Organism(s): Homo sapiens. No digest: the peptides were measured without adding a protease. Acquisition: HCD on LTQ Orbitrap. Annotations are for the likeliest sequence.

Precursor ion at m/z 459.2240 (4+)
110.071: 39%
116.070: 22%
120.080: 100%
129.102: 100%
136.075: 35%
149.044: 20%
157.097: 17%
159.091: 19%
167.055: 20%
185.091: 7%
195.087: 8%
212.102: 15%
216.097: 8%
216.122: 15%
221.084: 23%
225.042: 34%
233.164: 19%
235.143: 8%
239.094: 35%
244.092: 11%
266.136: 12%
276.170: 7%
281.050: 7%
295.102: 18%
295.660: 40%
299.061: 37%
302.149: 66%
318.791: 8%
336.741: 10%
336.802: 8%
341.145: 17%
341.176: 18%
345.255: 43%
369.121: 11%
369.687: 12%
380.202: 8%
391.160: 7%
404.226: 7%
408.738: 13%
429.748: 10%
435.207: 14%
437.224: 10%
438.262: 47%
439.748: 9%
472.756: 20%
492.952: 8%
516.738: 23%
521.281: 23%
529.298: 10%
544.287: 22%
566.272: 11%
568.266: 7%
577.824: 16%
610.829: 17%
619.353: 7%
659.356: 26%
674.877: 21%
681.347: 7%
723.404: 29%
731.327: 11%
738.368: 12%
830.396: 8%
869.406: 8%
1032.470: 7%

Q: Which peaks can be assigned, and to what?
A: 302.149 (y2 +PW), 544.287 (y5 +GGK), 681.347 (y6 +H), 341.176 (y6²⁺), 738.368 (y7 +G), 369.687 (y7²⁺), 869.406 (y8 +M), 435.207 (y8²⁺), 1032.470 (y9 +Y), 516.738 (y9²⁺), 566.272 (y10²⁺ +V), 185.091 (b2 +SP), 568.266 (b10-H2O²⁺), 157.097 (a2), 341.145 (PNE internal), 380.202 (HGGK internal), 391.160 (NEF internal), 110.071 (imm(H)), 120.080 (imm(F)), 136.075 (imm(Y)), 159.091 (imm(W))

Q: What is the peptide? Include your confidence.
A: SPNEFKVYMGHGGKPW (near certain, 99%)